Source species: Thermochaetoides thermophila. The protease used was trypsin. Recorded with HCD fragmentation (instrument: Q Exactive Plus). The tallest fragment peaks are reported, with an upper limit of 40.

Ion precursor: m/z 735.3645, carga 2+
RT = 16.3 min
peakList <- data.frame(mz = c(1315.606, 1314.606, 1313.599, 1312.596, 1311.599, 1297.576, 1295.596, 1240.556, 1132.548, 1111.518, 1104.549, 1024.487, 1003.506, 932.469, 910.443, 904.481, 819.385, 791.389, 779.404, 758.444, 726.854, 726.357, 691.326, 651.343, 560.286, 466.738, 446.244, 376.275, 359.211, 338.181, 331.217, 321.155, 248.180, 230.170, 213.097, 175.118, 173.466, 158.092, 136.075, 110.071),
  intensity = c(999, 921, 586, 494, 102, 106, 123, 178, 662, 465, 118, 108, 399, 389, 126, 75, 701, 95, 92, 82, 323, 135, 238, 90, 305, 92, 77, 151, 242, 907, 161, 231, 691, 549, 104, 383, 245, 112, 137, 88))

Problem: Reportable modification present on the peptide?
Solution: Yes, as follows: a TMT 6/10/11-plex tag on the N-terminus.

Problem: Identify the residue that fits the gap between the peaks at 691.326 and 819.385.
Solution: The distance between the peaks is 128.059, which fits the residue mass of glutamine (Q), 128.059.

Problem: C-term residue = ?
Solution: R, arginine.

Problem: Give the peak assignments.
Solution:
m/z 175.118: y1 +R
m/z 338.181: y2 +Y
m/z 651.343: y5 +LAE
m/z 779.404: y6 +Q
m/z 910.443: y7 +M
m/z 1024.487: y8 +N
m/z 1111.518: y9 +S
m/z 359.211: b1 +(+229.16)-E
m/z 446.244: b2 +S
m/z 560.286: b3 +N
m/z 691.326: b4 +M
m/z 819.385: b5 +Q
m/z 932.469: b6 +L
m/z 1003.506: b7 +A
m/z 1132.548: b8 +E
m/z 158.092: y1-NH3
m/z 321.155: y2-NH3
m/z 331.217: a1
m/z 791.389: a5
m/z 1104.549: a8
m/z 726.357: p-H2O++
m/z 726.854: p-NH3++
m/z 136.075: immonium Y
m/z 230.170: tag ion

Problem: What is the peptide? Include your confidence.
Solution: (+229.16)-ESNMQLAEYR
Assignment confidence: confident, 99%

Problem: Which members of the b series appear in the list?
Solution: b1, b2, b3, b4, b5, b6, b7 and b8.

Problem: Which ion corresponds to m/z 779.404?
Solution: mz=779.404; ion=y6; description=the last 6 residues (QLAEYR), charge 1+